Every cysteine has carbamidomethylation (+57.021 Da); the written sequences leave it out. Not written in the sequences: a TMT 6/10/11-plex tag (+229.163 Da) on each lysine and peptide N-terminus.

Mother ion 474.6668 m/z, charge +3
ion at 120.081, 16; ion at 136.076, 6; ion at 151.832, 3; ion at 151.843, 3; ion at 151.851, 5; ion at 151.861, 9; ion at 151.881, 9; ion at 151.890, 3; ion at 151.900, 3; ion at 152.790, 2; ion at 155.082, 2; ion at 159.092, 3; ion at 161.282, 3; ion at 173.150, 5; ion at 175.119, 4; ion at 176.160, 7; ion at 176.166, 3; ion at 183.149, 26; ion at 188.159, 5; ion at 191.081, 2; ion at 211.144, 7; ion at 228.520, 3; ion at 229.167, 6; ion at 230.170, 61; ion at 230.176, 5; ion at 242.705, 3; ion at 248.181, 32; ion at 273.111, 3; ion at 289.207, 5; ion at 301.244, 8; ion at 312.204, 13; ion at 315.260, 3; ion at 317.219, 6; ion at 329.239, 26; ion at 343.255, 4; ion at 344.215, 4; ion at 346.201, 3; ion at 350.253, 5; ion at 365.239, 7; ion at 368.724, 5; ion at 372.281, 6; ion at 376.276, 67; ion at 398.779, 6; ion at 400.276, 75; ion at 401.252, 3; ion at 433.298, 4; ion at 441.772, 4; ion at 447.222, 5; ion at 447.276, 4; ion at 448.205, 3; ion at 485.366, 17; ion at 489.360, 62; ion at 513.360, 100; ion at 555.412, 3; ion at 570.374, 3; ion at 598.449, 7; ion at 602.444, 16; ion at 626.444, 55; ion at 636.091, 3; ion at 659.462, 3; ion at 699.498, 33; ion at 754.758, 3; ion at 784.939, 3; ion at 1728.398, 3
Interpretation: VALLPPILK, confident
Modifications: only the fixed ones; Precursor error: -0.1 ppm; Bond coverage: 8 of 8; Precursor neutral mass: 1420.979 Da; Residues the ladder does not order: none
Ions assigned:
  513.360 b_3
  400.276 b_2
  376.276 y_1
  489.360 y_2
  230.170 whole tag
  626.444 b_4
  699.498 y_4
  183.149 LP-CO internal
  329.239 b_1
  485.366 a_3
  602.444 y_3
  301.244 a_1
  598.449 a_4
  211.144 LP internal
  398.779 y_5^2
  372.281 a_2
  350.253 y_4^2

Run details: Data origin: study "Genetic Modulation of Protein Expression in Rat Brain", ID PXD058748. Taxonomy: Rattus norvegicus. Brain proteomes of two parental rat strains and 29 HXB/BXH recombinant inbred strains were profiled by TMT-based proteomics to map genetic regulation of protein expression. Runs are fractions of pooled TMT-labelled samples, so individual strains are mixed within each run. The proteins were cleaved with trypsin. Acquisition: HCD on Orbitrap Fusion.